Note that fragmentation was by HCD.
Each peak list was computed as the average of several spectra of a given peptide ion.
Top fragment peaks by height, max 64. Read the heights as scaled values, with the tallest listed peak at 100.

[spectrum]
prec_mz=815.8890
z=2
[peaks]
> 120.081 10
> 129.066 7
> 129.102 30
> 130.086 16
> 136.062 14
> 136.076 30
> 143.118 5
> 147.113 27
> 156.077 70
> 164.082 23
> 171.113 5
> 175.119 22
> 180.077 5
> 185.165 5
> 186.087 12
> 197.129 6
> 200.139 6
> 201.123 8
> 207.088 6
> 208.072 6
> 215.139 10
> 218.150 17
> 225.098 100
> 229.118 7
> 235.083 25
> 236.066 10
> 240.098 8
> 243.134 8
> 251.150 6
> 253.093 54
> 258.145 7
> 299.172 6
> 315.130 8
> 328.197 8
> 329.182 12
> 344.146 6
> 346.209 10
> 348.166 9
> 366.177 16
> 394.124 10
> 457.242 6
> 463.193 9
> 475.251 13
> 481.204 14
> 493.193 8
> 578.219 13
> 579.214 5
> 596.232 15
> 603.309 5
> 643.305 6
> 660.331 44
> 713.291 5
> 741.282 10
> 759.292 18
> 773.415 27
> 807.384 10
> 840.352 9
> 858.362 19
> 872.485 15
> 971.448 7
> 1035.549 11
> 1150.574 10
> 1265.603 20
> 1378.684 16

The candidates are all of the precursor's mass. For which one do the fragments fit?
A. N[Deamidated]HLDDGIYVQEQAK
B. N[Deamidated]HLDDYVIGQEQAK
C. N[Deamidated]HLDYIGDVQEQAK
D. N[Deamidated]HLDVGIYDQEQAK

Choice B, N[Deamidated]HLDDYVIGQEQAK.

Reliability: very strong, 99%
Assignments:
129.102  y1-H2O
130.086  y1-NH3
136.076  Imm-Y
143.118  int. IG-CO
147.113  y1
171.113  int. IG
186.087  int. GQ
200.139  y2-H2O
201.123  y2-NH3
218.150  y2
225.098  a2
229.118  int. LD
235.083  b2-H2O
236.066  b2-NH3
251.150  int. HL
253.093  b2
299.172  int. IGQ
315.130  int. GQE
328.197  y3-H2O
329.182  y3-NH3
344.146  int. LDD
346.209  y3
348.166  b3-H2O
366.177  b3
394.124  int. DDY
457.242  y4-H2O
463.193  b4-H2O
475.251  y4
481.204  b4
493.193  int. DDYV
578.219  b5-H2O
579.214  b5-H2O 13C
596.232  b5
603.309  y5
660.331  y6
741.282  b6-H2O
759.292  b6
773.415  y7
807.384  parent-NH3²⁺
840.352  b7-H2O
858.362  b7
872.485  y8
971.448  b8
1035.549  y9
1150.574  y10
1265.603  y11
1378.684  y12